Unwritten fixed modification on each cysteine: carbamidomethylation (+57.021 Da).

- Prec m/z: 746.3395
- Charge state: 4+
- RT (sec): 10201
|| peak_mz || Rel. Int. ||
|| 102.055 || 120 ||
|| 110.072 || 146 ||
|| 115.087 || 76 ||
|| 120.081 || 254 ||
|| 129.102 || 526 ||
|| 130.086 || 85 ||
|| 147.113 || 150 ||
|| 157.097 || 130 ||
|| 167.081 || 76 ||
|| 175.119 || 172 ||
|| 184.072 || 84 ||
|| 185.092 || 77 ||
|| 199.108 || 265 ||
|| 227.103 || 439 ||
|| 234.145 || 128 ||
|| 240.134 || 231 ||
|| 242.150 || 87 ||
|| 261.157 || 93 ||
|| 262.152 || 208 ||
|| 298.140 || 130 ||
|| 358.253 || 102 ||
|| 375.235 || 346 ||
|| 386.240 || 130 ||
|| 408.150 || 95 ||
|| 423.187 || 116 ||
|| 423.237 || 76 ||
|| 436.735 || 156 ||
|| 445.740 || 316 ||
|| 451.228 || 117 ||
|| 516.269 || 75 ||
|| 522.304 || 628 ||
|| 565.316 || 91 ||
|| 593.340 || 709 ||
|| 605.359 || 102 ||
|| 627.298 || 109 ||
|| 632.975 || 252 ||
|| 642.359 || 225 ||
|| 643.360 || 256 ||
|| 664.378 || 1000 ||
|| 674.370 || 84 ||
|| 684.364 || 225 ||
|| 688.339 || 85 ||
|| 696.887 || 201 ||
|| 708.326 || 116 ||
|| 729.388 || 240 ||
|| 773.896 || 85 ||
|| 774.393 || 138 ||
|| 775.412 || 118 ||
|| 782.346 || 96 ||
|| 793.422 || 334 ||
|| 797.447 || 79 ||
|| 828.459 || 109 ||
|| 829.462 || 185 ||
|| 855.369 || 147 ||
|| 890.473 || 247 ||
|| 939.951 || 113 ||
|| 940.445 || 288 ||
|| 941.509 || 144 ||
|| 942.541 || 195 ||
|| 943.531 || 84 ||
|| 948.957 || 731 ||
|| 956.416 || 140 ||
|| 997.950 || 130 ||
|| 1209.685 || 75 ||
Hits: {"KEKPELSEPSHLNGPS[Phospho]S[Phospho]DPEAAFLSR": "80%", "KEKPELSEPS[Phospho]HLNGPS[Phospho]SDPEAAFLSR": "5%"}
Same sequence; the site is what is uncertain.
Taxon: Homo sapiens
Precursor neutral mass: 2981.329 Da
Ions assigned (top candidate): 175.119 y1 | 262.152 y2 | 375.235 y3 | 522.304 y4 | 593.340 y5 | 664.378 y6 | 793.422 y7 | 890.473 y8 | 445.740 y8(2+) | 386.240 b3 | 242.150 b4(2+) | 773.896 b14(2+) | 516.269 b14(3+) | 775.412 y7-18 | 436.735 y8-18(2+) | 240.134 b2-18 | 997.950 b18-98(2+) | 157.097 internal PS-28 | 167.081 internal PS-18 | 185.092 internal PS | 199.108 internal PE-28 | 227.103 internal PE | 298.140 internal PEA | 102.055 immonium E | 110.072 immonium H | 120.081 immonium F | 774.393 b14(2+) 13C

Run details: Species of origin: Homo sapiens. Protease for the digest: trypsin. Instrument: Q Exactive Plus, HCD.